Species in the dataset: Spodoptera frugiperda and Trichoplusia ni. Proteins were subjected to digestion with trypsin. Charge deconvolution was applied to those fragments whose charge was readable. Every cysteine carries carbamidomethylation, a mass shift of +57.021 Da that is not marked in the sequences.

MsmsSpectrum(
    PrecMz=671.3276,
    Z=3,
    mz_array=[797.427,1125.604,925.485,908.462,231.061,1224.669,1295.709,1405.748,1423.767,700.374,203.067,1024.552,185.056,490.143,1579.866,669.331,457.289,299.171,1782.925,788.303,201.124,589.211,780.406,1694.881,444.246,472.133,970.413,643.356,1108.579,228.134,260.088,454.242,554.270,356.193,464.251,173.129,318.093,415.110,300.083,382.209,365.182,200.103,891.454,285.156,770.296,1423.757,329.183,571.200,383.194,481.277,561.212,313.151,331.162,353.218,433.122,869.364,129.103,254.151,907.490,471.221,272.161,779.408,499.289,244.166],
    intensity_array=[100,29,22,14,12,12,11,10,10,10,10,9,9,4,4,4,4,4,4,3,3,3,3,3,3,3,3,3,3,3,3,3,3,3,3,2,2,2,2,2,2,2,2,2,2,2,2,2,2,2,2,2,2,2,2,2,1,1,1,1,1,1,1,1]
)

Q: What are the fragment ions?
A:
ion	m/z
y8	797.427
y11	1125.604
y9	925.485
y9-NH3	908.462
b2	231.061
y12	1224.669
y13	1295.709
y14-H2O	1405.748
y14	1423.767
y7	700.374
a2	203.067
y10	1024.552
b5	490.143
y16	1579.866
y4	457.289
int VQA	299.171
b8	788.303
int VT	201.124
b6	589.211
y8-NH3	780.406
y17	1694.881
b5-H2O	472.133
b10-H2O	970.413
y6	643.356
y11-NH3	1108.579
int VQ	228.134
int SDG	260.088
y9-H2O^2	454.242
int PGGEGR	554.270
int GVQA	356.193
int VT-CO	173.129
b3	318.093
b4-H2O	415.110
b3-H2O	300.083
int VQPG	382.209
int QA	200.103
y18^2	891.454
y5-NH3^2	285.156
b8-H2O	770.296
int TVQ	329.183
b6-H2O	571.200
a6	561.212
b4	433.122
b9-H2O	869.364
y1-H2O	129.103
int AVT-H2O	254.151
int AVT	272.161
y2	244.166

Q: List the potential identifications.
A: DDSDGVQAVTVQPGGEGRPK
Est. probability: 99%

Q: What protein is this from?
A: SFRICE021808.2 (SFRICE021808.2, A0A2H1WNQ5, Spodoptera frugiperda), residues 150 to 169; number of other genes with the same peptide: 2.

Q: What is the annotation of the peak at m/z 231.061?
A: Ion: b2. m/z: 231.061. Corresponds to the first 2 residues (DD), charge 1+.